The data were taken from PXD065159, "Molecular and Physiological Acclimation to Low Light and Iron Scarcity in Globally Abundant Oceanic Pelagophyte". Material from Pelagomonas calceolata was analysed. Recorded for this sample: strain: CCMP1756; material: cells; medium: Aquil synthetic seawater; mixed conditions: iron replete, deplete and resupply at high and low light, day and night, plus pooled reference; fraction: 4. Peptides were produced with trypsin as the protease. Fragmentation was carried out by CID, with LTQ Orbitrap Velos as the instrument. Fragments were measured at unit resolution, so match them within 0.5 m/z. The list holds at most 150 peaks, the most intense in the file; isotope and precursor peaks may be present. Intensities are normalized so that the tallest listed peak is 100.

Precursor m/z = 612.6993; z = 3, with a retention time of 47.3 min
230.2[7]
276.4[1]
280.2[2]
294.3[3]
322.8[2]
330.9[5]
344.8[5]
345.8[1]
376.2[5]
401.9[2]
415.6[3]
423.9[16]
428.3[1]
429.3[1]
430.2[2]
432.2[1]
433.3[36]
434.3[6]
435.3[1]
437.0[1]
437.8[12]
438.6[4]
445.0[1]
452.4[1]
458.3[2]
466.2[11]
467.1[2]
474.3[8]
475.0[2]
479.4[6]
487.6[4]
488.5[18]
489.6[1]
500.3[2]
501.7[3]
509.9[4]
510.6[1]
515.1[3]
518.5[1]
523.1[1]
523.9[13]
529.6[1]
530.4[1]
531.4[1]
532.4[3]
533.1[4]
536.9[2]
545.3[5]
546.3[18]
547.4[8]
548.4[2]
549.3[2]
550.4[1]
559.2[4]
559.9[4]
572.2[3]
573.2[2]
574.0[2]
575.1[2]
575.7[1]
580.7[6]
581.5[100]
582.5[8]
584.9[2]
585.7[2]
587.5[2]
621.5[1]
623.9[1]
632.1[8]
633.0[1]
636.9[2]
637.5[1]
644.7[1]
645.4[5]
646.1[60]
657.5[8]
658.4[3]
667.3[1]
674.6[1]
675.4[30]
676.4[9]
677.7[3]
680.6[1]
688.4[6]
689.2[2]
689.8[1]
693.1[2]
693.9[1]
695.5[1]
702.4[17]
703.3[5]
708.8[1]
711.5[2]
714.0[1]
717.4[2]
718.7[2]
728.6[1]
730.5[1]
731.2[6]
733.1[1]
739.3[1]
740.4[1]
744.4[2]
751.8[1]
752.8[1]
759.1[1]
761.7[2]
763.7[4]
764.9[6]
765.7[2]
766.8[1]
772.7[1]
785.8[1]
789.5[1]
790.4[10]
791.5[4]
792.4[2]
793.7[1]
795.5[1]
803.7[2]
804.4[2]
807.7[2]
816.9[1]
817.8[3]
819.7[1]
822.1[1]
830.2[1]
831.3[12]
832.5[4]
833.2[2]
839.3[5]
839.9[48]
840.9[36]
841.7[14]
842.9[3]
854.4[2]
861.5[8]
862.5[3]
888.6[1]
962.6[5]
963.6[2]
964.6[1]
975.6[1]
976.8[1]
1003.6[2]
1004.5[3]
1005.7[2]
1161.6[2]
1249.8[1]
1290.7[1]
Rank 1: [TMT6plex]-K[TMT6plex]TWTADEIGK[TMT6plex] - 99%
Modifications: a TMT 6/10/11-plex tag on the N-terminus, a TMT 6/10/11-plex tag on K1 and a TMT 6/10/11-plex tag on K10 | Elemental formula: C75[13C]12H141N16[15N]3O23 | Monoisotopic mass: 1835.0761 Da | Share of listed intensity explained: 49% | Residues whose order the peaks leave open: none
Fragment ions:
376.2 → y1
433.3 → y2
546.3 → y3
675.4 → y4
790.4 → y5
861.5 → y6
962.6 → y7
587.5 → b1
294.3 → b1++
688.4 → b2
344.8 → b2++
437.8 → b3++
488.5 → b4++
523.9 → b5++
581.5 → b6++
646.1 → b7++
702.4 → b8++
731.2 → b9++
657.5 → y4-H2O
434.3 → y2 isotope
547.4 → y3 isotope
676.4 → y4 isotope
791.5 → y5 isotope
862.5 → y6 isotope
963.6 → y7 isotope